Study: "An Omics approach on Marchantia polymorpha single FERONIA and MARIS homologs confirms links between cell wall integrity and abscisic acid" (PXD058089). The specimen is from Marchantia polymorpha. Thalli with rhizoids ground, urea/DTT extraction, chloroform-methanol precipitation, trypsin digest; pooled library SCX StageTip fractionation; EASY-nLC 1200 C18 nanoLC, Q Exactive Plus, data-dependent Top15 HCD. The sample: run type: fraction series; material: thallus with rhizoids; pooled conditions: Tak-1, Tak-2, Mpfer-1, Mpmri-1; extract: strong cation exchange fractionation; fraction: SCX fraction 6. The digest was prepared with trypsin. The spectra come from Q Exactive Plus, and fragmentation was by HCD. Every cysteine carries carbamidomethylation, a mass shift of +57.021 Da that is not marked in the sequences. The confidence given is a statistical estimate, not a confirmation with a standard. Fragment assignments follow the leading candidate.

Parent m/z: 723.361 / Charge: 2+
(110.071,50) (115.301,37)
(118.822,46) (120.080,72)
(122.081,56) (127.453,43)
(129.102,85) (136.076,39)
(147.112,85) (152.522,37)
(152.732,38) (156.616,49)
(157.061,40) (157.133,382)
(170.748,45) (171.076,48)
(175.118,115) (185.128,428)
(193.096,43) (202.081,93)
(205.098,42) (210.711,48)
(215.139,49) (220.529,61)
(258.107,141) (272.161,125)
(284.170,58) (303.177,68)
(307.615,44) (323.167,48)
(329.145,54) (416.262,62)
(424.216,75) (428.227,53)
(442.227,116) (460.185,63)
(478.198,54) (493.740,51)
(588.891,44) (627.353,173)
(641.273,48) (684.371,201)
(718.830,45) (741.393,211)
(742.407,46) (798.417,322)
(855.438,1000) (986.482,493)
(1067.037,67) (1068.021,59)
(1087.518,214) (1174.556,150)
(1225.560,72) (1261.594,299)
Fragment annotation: 175.118 = y1 +R; 303.177 = y2 +Q; 416.262 = y3 +I; 627.353 = y6 +PGG; 684.371 = y7 +G; 741.393 = y8 +G; 798.417 = y9 +G; 855.438 = y10 +G; 428.227 = y10++; 986.482 = y11 +M; 493.740 = y11++; 1087.518 = y12 +T; 1174.556 = y13 +S; 1261.594 = y14 +S; 185.128 = b2 +AI; 272.161 = b3 +S; 442.227 = b5-H2O; 157.133 = a2
Leading candidate: AISSTMGGGGPGGIQR (prob. 99%)
Elemental formula: C58H100N20O21S; Calculated monoisotopic mass: 1444.7093 Da; Bond coverage: 12 of 15; Source protein: Conserved oligomeric Golgi complex subunit 5 (AXG93_2145s1930, A0A176VZR9); Location: 312-327; Organism: Marchantia polymorpha